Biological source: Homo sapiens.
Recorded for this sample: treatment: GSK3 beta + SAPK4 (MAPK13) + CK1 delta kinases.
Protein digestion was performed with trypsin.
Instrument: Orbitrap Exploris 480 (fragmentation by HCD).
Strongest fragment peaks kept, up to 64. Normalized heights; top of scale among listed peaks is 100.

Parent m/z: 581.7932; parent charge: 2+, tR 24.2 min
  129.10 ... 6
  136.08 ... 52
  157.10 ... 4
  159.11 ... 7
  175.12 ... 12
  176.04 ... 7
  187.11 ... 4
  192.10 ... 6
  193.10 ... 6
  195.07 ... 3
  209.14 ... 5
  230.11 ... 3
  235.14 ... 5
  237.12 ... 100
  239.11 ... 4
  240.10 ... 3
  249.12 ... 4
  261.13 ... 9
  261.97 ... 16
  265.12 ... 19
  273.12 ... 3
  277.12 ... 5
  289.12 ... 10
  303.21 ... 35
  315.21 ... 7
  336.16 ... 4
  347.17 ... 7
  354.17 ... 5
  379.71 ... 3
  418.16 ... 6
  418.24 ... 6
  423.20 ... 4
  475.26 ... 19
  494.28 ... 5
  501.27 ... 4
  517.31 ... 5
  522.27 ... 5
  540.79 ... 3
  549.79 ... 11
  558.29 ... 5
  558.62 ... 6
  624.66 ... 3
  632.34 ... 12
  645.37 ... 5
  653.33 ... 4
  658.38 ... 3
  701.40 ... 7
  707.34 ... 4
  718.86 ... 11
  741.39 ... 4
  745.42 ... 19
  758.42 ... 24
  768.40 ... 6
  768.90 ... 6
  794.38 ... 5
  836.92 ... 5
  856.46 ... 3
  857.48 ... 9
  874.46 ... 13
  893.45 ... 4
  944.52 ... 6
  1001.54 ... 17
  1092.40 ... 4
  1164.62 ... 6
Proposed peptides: {"[+27.9949]-M[+15.9949]LELDVDKR": 0.90}
Mods: formylation on the N-terminus and oxidation on M1
Molecular formula: C48H83N13O18S
Bonds covered: 8 of 8
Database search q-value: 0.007
Protein's organism: Homo sapiens
Annotation: 175.12 y1, 303.21 y2, 418.24 y3, 517.31 y4, 632.34 y5, 745.42 y6, 874.46 y7, 494.28 y8^2, 176.04 b1, 289.12 b2, 418.16 b3, 856.46 y7-H2O, 261.13 a2, 549.79 parent-CH4SO^2